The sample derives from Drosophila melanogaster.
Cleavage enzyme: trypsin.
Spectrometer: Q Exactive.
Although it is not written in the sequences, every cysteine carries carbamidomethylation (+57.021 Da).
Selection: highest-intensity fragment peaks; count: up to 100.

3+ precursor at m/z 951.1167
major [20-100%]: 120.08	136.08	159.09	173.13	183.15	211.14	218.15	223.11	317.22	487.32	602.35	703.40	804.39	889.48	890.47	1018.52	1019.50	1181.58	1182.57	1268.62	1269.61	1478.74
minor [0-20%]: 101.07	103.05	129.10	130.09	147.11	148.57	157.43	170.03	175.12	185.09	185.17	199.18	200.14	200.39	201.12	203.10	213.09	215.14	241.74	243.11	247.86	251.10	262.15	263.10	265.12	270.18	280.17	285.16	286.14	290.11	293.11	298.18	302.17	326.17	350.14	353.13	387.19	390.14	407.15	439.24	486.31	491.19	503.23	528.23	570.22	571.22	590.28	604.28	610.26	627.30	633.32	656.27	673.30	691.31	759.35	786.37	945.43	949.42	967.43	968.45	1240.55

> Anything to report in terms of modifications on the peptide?
Yes (oxidation on M4).

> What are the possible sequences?
#1 SITM(ox)NQLYGSFDPISYEWTDGLVAK, near certain

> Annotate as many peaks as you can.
{"imm(Q)": 101.07, "imm(F)": 120.08, "y1-18": 129.10, "y1-17": 130.09, "imm(Y)": 136.08, "y1": 147.11, "imm(W)": 159.09, "a2": 173.13, "int. PI-28": 183.15, "int. DP-28": 185.09, "y2-18": 200.14, "b2": 201.12, "int. PI": 211.14, "int. DP": 213.09, "int. IT": 215.14, "y2": 218.15, "int. SY-28": 223.11, "int. NQ": 243.11, "int. SY": 251.10, "int. FD": 263.10, "int. YE-28": 265.12, "int. GLV": 270.18, "int. PIS-18": 280.17, "int. DGL": 286.14, "int. YE": 293.11, "int. PIS": 298.18, "b3": 302.17, "y3": 317.22, "int. DPI": 326.17, "int. TDGL": 387.19, "int. M(ox)NQ": 390.14, "int. GSFD": 407.15, "y5": 487.32, "int. TM(ox)NQ": 491.19, "int. M(ox)NQL": 503.23, "int. PISYE": 590.28, "y6": 602.35, "b6-18": 673.30, "b6": 691.31, "y7": 703.40, "b7-18": 786.37, "b7": 804.39, "y8": 889.48, "y9": 1018.52, "y10": 1181.58, "b11-18": 1240.55, "y11": 1268.62, "y13": 1478.74}